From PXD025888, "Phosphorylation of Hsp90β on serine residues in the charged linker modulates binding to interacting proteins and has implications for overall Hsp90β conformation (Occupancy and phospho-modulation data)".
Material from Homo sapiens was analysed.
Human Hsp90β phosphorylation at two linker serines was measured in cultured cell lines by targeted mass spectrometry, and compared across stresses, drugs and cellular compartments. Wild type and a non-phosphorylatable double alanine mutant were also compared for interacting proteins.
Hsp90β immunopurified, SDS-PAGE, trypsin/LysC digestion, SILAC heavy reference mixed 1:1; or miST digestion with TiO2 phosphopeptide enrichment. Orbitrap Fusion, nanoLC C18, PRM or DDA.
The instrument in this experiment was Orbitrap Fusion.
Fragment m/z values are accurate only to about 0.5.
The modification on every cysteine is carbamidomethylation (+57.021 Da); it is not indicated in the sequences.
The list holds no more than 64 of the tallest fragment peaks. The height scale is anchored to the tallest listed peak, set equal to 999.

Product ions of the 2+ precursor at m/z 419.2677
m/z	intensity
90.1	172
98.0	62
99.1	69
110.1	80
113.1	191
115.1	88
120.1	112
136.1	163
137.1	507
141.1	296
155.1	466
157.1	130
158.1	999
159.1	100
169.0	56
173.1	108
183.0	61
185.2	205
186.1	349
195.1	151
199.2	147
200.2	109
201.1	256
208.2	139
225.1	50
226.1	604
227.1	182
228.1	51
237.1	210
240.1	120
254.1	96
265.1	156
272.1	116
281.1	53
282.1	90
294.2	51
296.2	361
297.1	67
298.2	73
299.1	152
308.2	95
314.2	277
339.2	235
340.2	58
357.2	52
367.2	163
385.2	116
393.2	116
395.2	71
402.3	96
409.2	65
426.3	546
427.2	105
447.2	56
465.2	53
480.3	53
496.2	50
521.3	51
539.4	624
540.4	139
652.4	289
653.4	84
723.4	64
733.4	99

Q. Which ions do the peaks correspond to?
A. 137.1: y1-H2O; 155.1: y1; 158.1: a2; 169.0: b2-NH3; 186.1: b2; 208.2: y2-H2O; 226.1: y2; 281.1: b3-H2O; 282.1: b3-NH3; 299.1: b3; 339.2: y3; 395.2: b4-NH3; 409.2: y4-NH3; 426.3: y4; 427.2: y4 iso1; 521.3: y5-H2O; 539.4: y5; 540.4: y5 iso1; 652.4: y6; 653.4: y6 iso1; 723.4: y7

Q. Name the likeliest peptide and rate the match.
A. NALLSLAK(+8.01) (confident, 99%)

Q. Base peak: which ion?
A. The peak at m/z 158.1 is assigned to a2, which represents the first 2 residues (NA), charge 1+, minus CO.